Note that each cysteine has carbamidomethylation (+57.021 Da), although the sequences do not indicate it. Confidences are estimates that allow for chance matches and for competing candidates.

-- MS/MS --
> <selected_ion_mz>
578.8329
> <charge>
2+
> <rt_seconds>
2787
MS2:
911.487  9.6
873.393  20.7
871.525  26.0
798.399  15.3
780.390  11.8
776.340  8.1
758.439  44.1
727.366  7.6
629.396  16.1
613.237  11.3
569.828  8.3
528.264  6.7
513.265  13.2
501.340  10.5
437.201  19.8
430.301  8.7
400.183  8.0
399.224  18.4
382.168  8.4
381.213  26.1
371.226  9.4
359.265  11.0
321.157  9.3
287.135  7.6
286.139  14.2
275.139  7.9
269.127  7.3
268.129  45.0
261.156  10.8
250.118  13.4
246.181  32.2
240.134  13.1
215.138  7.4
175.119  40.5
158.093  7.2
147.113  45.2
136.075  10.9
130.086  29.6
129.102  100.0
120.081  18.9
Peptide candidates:
  [Formyl]-EKLEQAAIVK (confidence 90%)
Mods: formylation on the N-terminus
Source protein: Peptidyl-prolyl cis-trans isomerase FKBP5 (FKBP5, Q13451)
Residues: 263-272
Ion assignments: 129.102 is y1-H2O, 130.086 is y1-NH3, 147.113 is y1, 246.181 is y2, 268.129 is b2-H2O, 286.139 is b2, 359.265 is y3, 371.226 is a3, 381.213 is b3-H2O, 399.224 is b3, 400.183 is int. EQAA, 430.301 is y4, 501.340 is y5, 528.264 is b4, 569.828 is p-H2O^2, 629.396 is y6, 727.366 is b6, 758.439 is y7, 780.390 is b7-H2O, 798.399 is b7, 871.525 is y8, 911.487 is b8

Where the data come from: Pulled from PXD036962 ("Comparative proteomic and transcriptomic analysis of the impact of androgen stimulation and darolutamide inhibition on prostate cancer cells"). Species sampled: Homo sapiens. Sample details: strain: VCaP; material: prostate cancer cell line. The enzyme used for digestion was trypsin. Precursors were fragmented using HCD; instrument: Q Exactive Plus.